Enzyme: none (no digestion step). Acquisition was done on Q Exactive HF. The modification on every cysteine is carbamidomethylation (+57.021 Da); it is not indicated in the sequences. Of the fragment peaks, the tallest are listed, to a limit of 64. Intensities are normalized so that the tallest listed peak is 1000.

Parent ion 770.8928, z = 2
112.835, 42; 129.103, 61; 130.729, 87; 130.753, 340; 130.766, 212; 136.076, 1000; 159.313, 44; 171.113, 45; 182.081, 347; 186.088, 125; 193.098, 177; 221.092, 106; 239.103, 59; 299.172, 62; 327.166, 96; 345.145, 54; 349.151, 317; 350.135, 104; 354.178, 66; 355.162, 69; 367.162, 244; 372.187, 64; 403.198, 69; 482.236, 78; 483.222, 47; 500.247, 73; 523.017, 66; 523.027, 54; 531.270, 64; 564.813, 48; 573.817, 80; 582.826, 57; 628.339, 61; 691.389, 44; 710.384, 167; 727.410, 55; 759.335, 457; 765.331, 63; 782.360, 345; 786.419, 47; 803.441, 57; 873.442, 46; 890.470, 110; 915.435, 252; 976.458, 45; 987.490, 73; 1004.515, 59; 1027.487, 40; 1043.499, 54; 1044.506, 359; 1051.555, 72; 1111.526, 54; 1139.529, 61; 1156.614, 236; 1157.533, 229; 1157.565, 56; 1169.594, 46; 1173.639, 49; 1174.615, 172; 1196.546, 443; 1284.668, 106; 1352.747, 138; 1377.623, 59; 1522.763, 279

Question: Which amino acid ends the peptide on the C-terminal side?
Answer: The residue is tyrosine (Y).

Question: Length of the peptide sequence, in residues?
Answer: Residues: 14.

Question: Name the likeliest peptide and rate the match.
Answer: QGSVQKVYNGLQGY
Estimated probability: 0.99
Also possible: none close

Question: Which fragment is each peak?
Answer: y1 (182.081) | y2 (239.103) | y3 (367.162) | y10 (1169.594) | b2 (186.088) | b4 (372.187) | b5 (500.247) | b6 (628.339) | b7 (727.410) | b8 (890.470) | b9 (1004.515) | b10^2 (531.270) | b11 (1174.615) | y2-H2O (221.092) | y3-H2O (349.151) | y3-NH3 (350.135) | b4-H2O (354.178) | b4-NH3 (355.162) | b5-H2O (482.236) | b5-NH3 (483.222) | b7-NH3 (710.384) | b8-NH3 (873.442) | b9-NH3 (987.490) | b10-NH3 (1044.506) | b11-H2O (1156.614) | b12-H2O (1284.668) | int GL (171.113) | int GLQ (299.172) | imm Y (136.076)

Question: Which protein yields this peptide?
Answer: DnaJ homolog subfamily B member 11 (DNAJB11, Q9UBS4), residues 345 to 358.

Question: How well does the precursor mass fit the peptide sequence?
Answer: The calculated m/z is 770.8914, so the error is +1.9 ppm.

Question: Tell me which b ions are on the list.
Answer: b2, b4, b5, b6, b7, b8, b9, b10 and b11.